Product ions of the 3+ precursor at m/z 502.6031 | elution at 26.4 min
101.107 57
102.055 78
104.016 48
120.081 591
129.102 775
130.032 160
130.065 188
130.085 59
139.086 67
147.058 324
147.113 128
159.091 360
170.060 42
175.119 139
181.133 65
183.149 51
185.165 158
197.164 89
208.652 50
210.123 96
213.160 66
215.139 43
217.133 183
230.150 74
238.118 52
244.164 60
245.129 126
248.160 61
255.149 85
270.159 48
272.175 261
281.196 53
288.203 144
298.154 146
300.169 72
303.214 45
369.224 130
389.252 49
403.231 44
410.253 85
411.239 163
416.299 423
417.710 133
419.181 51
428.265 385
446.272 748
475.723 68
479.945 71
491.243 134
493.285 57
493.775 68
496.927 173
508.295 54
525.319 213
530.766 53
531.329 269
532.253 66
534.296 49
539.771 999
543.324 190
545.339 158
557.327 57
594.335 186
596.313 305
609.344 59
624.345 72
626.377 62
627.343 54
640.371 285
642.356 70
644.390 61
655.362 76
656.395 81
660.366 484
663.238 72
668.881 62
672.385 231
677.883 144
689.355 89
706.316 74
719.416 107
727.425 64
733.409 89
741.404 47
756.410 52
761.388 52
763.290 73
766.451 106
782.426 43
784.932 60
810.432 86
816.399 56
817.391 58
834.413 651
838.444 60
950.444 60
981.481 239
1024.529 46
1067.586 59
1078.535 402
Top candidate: KWLPFC[Propionamide]EDLRK - uncertain, 55%; else KWLPFC[Propionamide]EDIRK - outside chance, 30%
The sequence fits with Ile and with Leu.
Explained peaks under the best match: 147.113 is y1, 303.214 is y2, 416.299 is y3, 208.652 is y3++, 531.329 is y4, 660.366 is y5, 834.413 is y6, 417.710 is y6++, 981.481 is y7, 491.243 is y7++, 1078.535 is y8, 539.771 is y8++, 596.313 is y9++, 689.355 is y10++, 428.265 is b3, 525.319 is b4, 672.385 is b5, 129.102 is y1-H2O, 130.085 is y1-NH3, 642.356 is y5-H2O, 816.399 is y6-H2O, 817.391 is y6-NH3, 530.766 is y8-H2O++, 298.154 is b2-NH3, 410.253 is b3-H2O, 411.239 is b3-NH3, 508.295 is b4-NH3, 655.362 is b5-NH3, 101.107 is a1, 644.390 is a5, 496.927 is p-NH3+++, 217.133 is internal-PF-CO, 245.129 is internal-PF, 272.175 is internal-WL-CO, 300.169 is internal-WL, 102.055 is E immonium, 120.081 is F immonium, 159.091 is W immonium

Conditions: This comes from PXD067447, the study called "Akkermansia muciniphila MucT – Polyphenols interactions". This sample is of Akkermansia muciniphila ATCC BAA-835 origin. Sample conditions: strain: MucT (ATCC BAA-835); material: cells; medium: basal medium; treatment: vehicle control; time: 21 h. Proteolysis was carried out with trypsin. Setup: Orbitrap Exploris 480, HCD.